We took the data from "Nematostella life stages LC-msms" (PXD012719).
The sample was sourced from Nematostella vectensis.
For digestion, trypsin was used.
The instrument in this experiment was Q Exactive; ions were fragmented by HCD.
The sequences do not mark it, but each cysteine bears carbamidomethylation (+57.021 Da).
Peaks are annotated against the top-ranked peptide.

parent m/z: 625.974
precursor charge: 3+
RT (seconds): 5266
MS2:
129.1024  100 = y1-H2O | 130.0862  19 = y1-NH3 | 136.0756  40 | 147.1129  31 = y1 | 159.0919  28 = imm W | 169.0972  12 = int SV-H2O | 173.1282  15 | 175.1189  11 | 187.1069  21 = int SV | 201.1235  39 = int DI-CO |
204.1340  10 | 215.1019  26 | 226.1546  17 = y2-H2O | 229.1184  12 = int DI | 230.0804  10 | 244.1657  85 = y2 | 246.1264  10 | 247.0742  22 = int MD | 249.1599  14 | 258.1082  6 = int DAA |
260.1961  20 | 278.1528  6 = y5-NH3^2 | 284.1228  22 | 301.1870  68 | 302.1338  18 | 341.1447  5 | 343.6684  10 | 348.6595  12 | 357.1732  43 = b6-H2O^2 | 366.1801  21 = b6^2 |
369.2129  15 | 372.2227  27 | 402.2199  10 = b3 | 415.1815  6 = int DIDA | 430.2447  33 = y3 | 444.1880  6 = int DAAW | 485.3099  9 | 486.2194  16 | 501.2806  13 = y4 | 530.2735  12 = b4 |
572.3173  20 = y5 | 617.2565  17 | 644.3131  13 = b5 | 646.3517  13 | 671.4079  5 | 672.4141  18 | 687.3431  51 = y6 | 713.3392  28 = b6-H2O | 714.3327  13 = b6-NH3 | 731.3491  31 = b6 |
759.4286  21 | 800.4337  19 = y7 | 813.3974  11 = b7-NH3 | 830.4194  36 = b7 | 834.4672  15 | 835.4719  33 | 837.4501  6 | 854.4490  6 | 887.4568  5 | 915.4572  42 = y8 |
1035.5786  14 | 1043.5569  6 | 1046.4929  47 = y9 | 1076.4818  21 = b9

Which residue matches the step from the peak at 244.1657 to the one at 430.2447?
Gap 186.0790: tryptophan (W), residue mass 186.0793.

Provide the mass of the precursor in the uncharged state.
The value is 1874.900 Da, the product of (m/z − 1.00728) and 3.

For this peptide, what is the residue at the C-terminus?
Lysine (K)

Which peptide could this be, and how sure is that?
KCLQNSVMDIDAAWPK (99%)

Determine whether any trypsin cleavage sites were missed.
1: after K1.